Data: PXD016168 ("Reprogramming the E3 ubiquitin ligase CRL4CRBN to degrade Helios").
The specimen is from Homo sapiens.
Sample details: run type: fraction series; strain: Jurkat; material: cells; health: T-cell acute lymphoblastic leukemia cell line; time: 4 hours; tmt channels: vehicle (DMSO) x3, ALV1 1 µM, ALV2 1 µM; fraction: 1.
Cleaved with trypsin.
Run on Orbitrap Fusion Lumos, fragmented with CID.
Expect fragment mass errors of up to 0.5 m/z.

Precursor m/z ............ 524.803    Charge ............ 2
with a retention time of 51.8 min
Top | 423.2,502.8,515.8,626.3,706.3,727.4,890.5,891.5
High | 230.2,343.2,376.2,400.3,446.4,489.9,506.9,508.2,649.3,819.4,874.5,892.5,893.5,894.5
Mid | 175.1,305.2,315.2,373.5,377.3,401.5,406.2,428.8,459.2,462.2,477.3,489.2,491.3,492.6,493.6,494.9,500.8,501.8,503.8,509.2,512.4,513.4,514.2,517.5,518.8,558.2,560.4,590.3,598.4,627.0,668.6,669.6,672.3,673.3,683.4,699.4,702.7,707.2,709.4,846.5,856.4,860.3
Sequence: [TMT6plex]-LGPETFR
ID confidence: 0.95
Chemical formula: C45[13C]4H78N11[15N]O13 | Monoisotopic mass: 1047.5916 Da | Bonds covered: 5 of 6 | Protein: SCAN domain-containing protein 1 (SCAND1, P57086) | Residues: 102-108 | Protein's organism: Homo sapiens | Neutral mass: 1047.591 Da | Order not fixed by the main ion series: P3-E4
Labelled peaks: y1 175.1, y3 423.2, y5 649.3, y6 706.3, b1 343.2, b2 400.3, b4 626.3, b5 727.4, b6 874.5, y2-NH3 305.2, y3-NH3 406.2, b5-H2O 709.4, b6-H2O 856.4, a1 315.2, a4 598.4, a5 699.4, precursor-H2O++ 515.8, y6 M+1 707.2